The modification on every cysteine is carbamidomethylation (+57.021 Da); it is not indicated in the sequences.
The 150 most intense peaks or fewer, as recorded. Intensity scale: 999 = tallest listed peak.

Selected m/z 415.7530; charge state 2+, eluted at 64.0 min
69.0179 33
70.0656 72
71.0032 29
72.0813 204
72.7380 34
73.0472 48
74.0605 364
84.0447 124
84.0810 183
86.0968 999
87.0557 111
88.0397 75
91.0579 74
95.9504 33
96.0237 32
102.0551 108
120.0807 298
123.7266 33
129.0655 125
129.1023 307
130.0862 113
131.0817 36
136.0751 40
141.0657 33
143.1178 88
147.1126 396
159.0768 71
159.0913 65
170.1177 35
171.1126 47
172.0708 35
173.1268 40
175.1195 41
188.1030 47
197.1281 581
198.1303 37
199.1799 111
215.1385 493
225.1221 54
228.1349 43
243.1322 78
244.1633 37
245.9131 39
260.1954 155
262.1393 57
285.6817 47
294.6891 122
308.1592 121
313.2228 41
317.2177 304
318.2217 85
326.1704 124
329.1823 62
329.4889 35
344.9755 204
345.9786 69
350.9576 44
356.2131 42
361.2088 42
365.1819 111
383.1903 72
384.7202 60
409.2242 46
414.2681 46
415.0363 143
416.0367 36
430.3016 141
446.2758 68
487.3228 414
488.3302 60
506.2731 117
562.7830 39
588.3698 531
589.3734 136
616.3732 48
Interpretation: EITGLGLK - 99%
Formula: C37H67N9O12 | Precursor error: +0.6 ppm | Cleavages seen: 6 of 7 | From protein: Large ribosomal subunit protein bL12 (rplL, A0ABN3ZFD1) | Location: 77-84 | Residues the ladder does not order: E1-I2
Peaks accounted for: imm T (74.0605); imm E-H2O (84.0447); imm K-NH3 (84.0810); imm L/I (86.0968); a1 (102.0551); y1-H2O (129.1023); y1-NH3 (130.0862); TG-CO internal (131.0817); TG-H2O internal (141.0657); GL-CO internal (143.1178); y1 (147.1126); TG internal (159.0768); GL internal (171.1126); a2 (215.1385); b2-H2O (225.1221); GLG internal (228.1349); b2 (243.1322); y5^2 (244.1633); y2 (260.1954); y6-H2O^2 (285.6817); y6^2 (294.6891); y3 (317.2177); y3 iso1 (318.2217); b3-H2O (326.1704); TGLG internal (329.1823); b4-H2O (383.1903); y4 (430.3016); y5 (487.3228); y5 iso1 (488.3302); y6 (588.3698); y6 iso1 (589.3734)

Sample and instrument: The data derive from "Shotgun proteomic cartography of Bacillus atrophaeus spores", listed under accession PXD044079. This one is from Bacillus atrophaeus ATCC 9372. Conditions of this sample: strain: ATCC 9372; material: spores; extract: SDS-PAGE single band, trypsin digest. Digestion protease: trypsin. Instrument for these spectra: Q Exactive HF.